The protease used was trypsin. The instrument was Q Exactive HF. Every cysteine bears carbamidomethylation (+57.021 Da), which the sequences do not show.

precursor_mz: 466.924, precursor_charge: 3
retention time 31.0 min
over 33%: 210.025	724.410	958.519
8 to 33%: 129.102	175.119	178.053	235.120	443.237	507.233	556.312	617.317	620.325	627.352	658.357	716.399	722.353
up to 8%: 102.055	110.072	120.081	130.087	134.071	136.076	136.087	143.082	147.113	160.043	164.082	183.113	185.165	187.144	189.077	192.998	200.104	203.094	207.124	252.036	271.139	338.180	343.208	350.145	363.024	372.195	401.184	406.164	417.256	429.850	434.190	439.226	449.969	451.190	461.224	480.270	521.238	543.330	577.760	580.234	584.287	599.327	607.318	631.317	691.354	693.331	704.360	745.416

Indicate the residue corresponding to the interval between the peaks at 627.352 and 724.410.
A difference of 97.058 is observed; it matches proline (P), residue mass 97.053.

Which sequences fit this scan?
{"AAGAVAPHPGINPAR": 0.99}

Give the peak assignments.
y1 175.119
y3 343.208
y6 627.352
y7 724.410
y9 958.519
b2 143.082
b3 200.104
b4 271.139
b8++ 338.180
y11-NH3++ 556.312
y13-NH3++ 620.325
imm H 110.072

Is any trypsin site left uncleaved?
Missed sites: 0.

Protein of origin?
Ubiquinol oxidase (AOX1, O65000), residues 87 to 101.

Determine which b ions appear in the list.
b2, b3, b4 and b8.